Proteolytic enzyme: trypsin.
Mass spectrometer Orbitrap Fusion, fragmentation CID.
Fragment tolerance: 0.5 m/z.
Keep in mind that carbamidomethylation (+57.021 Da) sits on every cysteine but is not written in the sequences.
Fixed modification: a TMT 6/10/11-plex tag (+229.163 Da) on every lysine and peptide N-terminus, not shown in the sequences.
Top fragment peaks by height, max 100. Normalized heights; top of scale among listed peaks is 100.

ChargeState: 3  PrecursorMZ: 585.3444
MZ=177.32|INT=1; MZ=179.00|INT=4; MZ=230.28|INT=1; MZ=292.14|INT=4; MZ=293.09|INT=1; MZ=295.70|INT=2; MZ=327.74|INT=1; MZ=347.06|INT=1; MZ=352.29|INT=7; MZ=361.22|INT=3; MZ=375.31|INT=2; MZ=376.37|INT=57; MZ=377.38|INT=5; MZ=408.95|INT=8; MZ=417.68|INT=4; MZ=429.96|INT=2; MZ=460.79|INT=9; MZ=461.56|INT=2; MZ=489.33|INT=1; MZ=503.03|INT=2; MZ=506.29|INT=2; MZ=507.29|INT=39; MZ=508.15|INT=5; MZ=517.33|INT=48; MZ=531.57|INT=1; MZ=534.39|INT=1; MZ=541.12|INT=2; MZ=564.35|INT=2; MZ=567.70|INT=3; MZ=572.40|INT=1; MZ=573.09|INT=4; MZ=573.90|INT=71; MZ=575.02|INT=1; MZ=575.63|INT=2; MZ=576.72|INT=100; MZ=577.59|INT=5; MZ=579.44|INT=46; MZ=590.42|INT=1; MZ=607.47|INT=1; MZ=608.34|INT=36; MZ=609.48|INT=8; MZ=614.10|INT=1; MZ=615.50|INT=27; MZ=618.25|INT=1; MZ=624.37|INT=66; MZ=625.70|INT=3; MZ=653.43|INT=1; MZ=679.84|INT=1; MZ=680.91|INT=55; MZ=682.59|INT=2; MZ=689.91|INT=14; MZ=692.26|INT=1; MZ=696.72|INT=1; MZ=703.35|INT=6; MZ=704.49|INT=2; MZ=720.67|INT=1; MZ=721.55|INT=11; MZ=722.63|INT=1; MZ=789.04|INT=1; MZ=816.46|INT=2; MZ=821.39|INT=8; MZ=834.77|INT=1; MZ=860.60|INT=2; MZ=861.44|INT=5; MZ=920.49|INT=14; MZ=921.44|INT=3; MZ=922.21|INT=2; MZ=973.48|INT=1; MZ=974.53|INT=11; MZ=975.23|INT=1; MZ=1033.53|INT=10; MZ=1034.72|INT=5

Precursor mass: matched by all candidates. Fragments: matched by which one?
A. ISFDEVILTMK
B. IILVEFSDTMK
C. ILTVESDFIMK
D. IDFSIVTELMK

A = ISFDEVILTMK. Matched b and y ions: 14 for A, 3 for B, 2 for C and 6 for D.

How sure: 99%
Peaks accounted for:
ion	m/z
y4++	361.22
y1	376.37
y1 M+1	377.38
y5-H2O++	408.95
y5++	417.68
b6++	460.79
y2	507.29
y2 M+1	508.15
b7++	517.33
b8++	573.90
precursor-H2O+++	579.44
y3	608.34
y3 M+1	609.48
b9-H2O++	615.50
b9++	624.37
b10-H2O++	680.91
b10++	689.91
y4-H2O	703.35
y4-H2O M+1	704.49
y4	721.55
y4 M+1	722.63
y5-H2O	816.46
b5	821.39
b6	920.49
b6 M+1	921.44
b7	1033.53
b7 M+1	1034.72